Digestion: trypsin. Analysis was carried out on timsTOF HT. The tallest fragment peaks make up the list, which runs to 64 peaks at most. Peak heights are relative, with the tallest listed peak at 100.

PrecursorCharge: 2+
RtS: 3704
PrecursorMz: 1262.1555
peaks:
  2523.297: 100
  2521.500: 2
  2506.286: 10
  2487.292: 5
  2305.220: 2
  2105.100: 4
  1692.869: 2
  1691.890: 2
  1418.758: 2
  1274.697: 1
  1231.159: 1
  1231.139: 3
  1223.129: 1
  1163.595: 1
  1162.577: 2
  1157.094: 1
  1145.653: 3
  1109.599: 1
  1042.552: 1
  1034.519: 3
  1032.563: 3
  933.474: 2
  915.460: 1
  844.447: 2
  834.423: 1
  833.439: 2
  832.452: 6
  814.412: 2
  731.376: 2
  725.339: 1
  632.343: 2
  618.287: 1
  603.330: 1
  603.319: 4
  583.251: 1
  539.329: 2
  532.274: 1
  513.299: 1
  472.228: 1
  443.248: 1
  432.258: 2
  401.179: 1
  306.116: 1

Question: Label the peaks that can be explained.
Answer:
432.26	y4
832.45	y8
1032.56	y10
1145.65	y11
1274.70	y12
1418.76	y14
1691.89	y17
2105.10	y22
1109.60	y23++
2305.22	y24
306.12	b3
532.27	b5
603.32	b6
731.38	b8
933.47	b10
1034.52	b11
1162.58	b13
401.18	b4-H2O
814.41	b9-H2O
915.46	b10-H2O
2523.30	p
443.25	internal EITV

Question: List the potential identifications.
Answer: M[Oxidation]ASILAGATTTAGSEITVEALSSVAR
Certainty: firm, 99%

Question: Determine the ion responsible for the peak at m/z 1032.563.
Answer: Ion y10 is the peak at m/z 1032.563: the last 10 residues (TVEALSSVAR), charge 1+.

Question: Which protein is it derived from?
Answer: T9SS C-terminal target domain-containing protein (D1632_11050, A0A3M7LD22), residues 495 to 520.

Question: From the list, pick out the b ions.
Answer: b3, b5, b6, b8, b10, b11 and b13.